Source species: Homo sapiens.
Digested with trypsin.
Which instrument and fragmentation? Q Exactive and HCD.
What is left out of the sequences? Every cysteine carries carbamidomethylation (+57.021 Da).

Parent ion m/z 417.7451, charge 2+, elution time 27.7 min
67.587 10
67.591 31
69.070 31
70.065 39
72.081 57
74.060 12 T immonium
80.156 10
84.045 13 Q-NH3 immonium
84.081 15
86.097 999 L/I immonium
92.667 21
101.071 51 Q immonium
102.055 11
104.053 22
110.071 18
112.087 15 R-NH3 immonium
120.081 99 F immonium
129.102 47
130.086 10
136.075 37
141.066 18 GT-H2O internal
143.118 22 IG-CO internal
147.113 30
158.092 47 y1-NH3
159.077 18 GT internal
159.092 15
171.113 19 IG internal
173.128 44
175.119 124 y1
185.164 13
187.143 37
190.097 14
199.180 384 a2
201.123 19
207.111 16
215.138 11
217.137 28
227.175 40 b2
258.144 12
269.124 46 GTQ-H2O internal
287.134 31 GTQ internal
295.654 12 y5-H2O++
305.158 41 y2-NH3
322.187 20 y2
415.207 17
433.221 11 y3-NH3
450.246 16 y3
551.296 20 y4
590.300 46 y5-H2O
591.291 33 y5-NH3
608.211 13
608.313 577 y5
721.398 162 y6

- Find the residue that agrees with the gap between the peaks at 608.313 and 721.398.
  gap=113.085; residue=leucine or isoleucine (L/I); residue mass=113.084

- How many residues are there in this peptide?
  A total of 7 residues.

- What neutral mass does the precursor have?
  Multiplying (m/z − 1.00728) by 2 gives a neutral mass of 833.476 Da.

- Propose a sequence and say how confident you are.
  1. IIGTQFR, probability 99%

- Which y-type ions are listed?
  y1, y2, y3, y4, y5 and y6.

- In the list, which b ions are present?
  b2.

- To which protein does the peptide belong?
  Myeloperoxidase (MPO, P05164), residues 664 to 670.